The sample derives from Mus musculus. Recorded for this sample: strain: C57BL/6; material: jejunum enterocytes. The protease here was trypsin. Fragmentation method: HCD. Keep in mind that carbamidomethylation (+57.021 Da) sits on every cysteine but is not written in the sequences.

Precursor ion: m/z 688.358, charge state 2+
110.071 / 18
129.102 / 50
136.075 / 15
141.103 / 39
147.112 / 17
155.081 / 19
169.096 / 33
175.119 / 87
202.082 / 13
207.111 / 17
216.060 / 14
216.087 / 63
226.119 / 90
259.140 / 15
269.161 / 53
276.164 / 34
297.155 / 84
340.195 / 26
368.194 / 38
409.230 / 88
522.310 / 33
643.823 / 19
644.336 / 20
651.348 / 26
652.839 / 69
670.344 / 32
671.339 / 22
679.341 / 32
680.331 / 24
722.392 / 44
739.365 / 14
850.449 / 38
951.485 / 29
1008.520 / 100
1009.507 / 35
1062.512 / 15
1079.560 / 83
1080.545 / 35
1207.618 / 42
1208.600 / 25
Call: APGAAGTQAELPHR - very strong
Monoisotopic mass: 1374.7004 Da
Matched intensity: 70%
Backbone bonds with an ion: 12 of 13
Protein: Protein ERGIC-53 (Lman1, Q9D0F3)
Explained peaks:
1008.52 → y9
226.12 → b3
409.23 → y3
175.12 → y1
297.16 → b4
1079.56 → y10
652.84 → y13^2
269.16 → a4
722.39 → y6
1207.62 → y12
141.10 → a2
850.45 → y7
368.19 → b5
169.10 → b2
522.31 → y4
679.34 → prec-18^2
951.49 → y8
340.20 → a5
651.35 → y5
643.82 → y13-18^2
155.08 → PG internal
110.07 → imm H